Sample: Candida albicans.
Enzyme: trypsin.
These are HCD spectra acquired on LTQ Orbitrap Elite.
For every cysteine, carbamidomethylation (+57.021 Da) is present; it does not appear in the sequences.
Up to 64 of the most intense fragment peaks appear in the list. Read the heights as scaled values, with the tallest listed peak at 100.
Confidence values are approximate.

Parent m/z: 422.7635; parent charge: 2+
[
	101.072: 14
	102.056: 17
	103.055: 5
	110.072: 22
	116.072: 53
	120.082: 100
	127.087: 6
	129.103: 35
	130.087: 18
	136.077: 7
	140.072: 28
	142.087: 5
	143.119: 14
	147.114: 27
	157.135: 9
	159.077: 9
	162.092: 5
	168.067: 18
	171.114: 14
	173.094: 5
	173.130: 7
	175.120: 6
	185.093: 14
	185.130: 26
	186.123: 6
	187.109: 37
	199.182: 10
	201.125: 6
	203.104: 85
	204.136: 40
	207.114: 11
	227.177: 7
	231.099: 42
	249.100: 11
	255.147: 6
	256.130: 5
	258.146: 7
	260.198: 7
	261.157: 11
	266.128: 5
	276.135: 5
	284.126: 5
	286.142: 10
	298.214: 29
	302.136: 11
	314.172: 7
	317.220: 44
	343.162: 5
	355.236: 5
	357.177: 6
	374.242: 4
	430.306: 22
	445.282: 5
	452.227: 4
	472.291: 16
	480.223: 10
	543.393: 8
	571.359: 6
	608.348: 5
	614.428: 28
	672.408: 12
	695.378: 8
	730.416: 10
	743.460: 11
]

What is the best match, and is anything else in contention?
1. TEAIILGK: very high

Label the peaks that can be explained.
mz,ion
147.114,y1
204.136,y2
317.220,y3
430.306,y4
543.393,y5
614.428,y6
231.099,b2
302.136,b3
129.103,y1-18
130.087,y1-17
186.123,y2-18
187.109,y2-17
284.126,b3-18
203.104,a2
298.214,int(AII)
314.172,int(EAI)
102.056,immonium E

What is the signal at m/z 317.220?
The ion at m/z 317.220 is y3, corresponding to the last 3 residues (LGK), charge 1+.

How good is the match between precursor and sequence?
Error in ppm: +7.0 (calculated m/z 422.7606).

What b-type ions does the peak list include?
b2 and b3.